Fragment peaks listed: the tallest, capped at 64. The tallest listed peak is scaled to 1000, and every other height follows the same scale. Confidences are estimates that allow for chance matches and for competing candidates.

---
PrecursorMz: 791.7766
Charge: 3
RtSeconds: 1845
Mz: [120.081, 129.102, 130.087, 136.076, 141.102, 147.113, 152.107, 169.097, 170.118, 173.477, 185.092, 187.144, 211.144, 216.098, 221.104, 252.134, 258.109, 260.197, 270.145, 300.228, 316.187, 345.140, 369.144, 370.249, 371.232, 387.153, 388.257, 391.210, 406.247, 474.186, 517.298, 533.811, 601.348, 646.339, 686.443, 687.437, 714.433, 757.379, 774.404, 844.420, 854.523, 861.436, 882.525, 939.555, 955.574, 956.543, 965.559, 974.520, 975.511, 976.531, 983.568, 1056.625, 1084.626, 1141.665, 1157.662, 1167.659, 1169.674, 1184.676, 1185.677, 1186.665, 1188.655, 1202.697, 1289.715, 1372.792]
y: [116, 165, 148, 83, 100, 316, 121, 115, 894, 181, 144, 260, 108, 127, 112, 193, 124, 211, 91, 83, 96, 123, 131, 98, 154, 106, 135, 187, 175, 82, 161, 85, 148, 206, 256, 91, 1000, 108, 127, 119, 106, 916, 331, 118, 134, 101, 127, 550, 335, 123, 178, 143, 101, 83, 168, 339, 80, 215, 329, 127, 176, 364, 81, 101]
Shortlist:
  FSRPLLPATTTK(+86.04)LSQEEQLK: 90%
Mods: hydroxyisobutyrylation on K12
Elemental formula: C106H177N27O34
Error: +5.4 ppm
Share of listed intensity explained: 69%
Backbone bonds with an ion: 16 of 19
Protein: PH and SEC7 domain-containing protein 3 (Psd3, Q2PFD7)
Location: 904-923
Species: Mus musculus
Residues whose order the peaks leave open: F1-R3, P4-L5
Fragment ions:
* 120.081 = immonium F
* 129.102 = y1-H2O
* 130.087 = y1-NH3
* 141.102 = PA-CO internal
* 147.113 = y1
* 169.097 = PA internal
* 211.144 = PL internal
* 216.098 = SQ internal
* 252.134 = PAT-H2O internal
* 258.109 = QE internal
* 260.197 = y2
* 270.145 = PAT internal
* 316.187 = TK(+86.04) internal
* 345.140 = SQE internal
* 369.144 = QEE-H2O internal
* 370.249 = y3-H2O
* 371.232 = y3-NH3
* 387.153 = QEE internal
* 388.257 = y3
* 391.210 = b3
* 406.247 = b7^2
* 474.186 = SQEE internal
* 517.298 = y4
* 533.811 = b10-H2O^2
* 601.348 = b5
* 646.339 = y5
* 686.443 = a6
* 714.433 = b6
* 757.379 = y6-NH3
* 774.404 = y6
* 854.523 = a8
* 861.436 = y7
* 882.525 = b8
* 955.574 = a9
* 965.559 = b9-H2O
* 974.520 = y8
* 983.568 = b9
* 1056.625 = a10
* 1084.626 = b10
* 1167.659 = b11-H2O
* 1185.677 = b11
* 1188.655 = y9
* 1289.715 = y10

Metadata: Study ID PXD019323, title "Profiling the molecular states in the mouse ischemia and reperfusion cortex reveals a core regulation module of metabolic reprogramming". The sample material stems from Mus musculus. Digestion enzyme: trypsin. These are HCD spectra acquired on Q Exactive Plus.